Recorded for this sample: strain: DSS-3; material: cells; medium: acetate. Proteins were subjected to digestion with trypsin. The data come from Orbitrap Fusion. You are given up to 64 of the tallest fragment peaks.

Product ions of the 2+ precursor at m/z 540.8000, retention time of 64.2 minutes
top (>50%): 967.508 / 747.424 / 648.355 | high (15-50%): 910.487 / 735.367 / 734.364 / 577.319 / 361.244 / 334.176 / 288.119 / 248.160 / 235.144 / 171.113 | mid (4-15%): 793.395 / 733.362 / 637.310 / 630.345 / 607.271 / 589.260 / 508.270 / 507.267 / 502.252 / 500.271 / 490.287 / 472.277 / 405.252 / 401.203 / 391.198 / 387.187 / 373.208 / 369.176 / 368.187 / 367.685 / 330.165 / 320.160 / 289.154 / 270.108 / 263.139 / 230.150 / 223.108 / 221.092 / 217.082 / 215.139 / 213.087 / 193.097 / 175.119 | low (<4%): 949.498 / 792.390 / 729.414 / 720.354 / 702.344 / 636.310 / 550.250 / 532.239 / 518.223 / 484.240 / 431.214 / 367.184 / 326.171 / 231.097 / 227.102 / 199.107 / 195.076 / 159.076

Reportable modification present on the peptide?
No, none.

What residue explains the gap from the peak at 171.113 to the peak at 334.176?
Gap of 163.063 observed, consistent with residue mass 163.063 for tyrosine (Y).

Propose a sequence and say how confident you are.
IGYVASEITK (firm, 99%)

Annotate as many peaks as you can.
m/z 159.08: int. AS
m/z 171.11: b2
m/z 193.10: int. GY-CO
m/z 215.14: int. IT
m/z 217.08: int. SE
m/z 221.09: int. GY
m/z 230.15: y2-H2O
m/z 235.14: int. YV-CO
m/z 248.16: y2
m/z 263.14: int. YV
m/z 270.11: int. ASE-H2O
m/z 288.12: int. ASE
m/z 320.16: int. GYV
m/z 330.17: int. SEI
m/z 334.18: b3
m/z 361.24: y3
m/z 387.19: int. VASE
m/z 391.20: int. GYVA
m/z 401.20: int. ASEI
m/z 431.21: int. SEIT
m/z 472.28: y4-H2O
m/z 490.29: y4
m/z 577.32: y5
m/z 630.35: y6-H2O
m/z 648.36: y6
m/z 702.34: b7-H2O
m/z 720.35: b7
m/z 729.41: y7-H2O
m/z 747.42: y7
m/z 910.49: y8
m/z 949.50: y9-H2O
m/z 967.51: y9

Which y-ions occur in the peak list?
y2, y3, y4, y5, y6, y7, y8 and y9.

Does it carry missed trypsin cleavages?
No missed sites.

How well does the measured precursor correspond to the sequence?
Error in ppm: -0.8 (calculated m/z 540.8004).

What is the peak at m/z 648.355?
m/z 648.355 is due to y6, that is, the last 6 residues (ASEITK), charge 1+.